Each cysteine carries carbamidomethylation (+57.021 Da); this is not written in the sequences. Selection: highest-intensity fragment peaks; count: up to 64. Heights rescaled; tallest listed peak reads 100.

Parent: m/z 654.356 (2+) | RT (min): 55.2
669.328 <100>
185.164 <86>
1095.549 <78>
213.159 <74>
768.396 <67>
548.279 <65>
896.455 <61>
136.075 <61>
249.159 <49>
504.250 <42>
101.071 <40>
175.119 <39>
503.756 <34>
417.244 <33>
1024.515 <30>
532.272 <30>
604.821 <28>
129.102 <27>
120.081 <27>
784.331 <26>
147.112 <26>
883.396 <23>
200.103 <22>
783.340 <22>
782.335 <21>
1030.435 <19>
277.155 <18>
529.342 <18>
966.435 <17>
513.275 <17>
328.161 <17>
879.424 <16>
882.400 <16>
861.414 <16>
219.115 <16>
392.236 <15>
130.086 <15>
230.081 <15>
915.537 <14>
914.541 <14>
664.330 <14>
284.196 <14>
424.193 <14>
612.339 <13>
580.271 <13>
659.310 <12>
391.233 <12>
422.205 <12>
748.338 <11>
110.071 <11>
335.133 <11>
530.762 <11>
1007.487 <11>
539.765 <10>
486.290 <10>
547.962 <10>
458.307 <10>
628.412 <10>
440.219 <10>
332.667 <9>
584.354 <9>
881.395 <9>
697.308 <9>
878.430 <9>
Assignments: 175.119 y1; 417.244 y3; 532.272 y4; 669.328 y5; 768.396 y6; 896.455 y7; 1024.515 y8; 1095.549 y9; 548.279 y9^2; 604.821 y10^2; 213.159 b2; 284.196 b3; 879.424 y7-NH3; 440.219 y7-NH3^2; 1007.487 y8-NH3; 503.756 y8-H2O^2; 504.250 y8-NH3^2; 539.765 y9-NH3^2; 185.164 a2; 200.103 internal-AQ; 328.161 internal-AQQ; 101.071 Q immonium; 110.071 H immonium
Top candidate: VLAQQVHDLER - 99%
Chemical formula: C56H94N18O18
Monoisotopic mass: 1306.6993 Da
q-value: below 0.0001
Organism: Mus musculus
Neutral mass: 1306.697 Da
Order not shown by the fragments: L9-E10

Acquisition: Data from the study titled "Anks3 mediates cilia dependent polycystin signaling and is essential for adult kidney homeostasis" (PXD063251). Species of origin: Mus musculus. Experimental condition: strain: Pkd1 flox/flox; Pax8rtTA; TetOCre; material: primary kidney cell culture; extract: anti-Anks3 immunoprecipitate, 75 kDa gel band. The digestion used trypsin. Measured on Q Exactive Plus.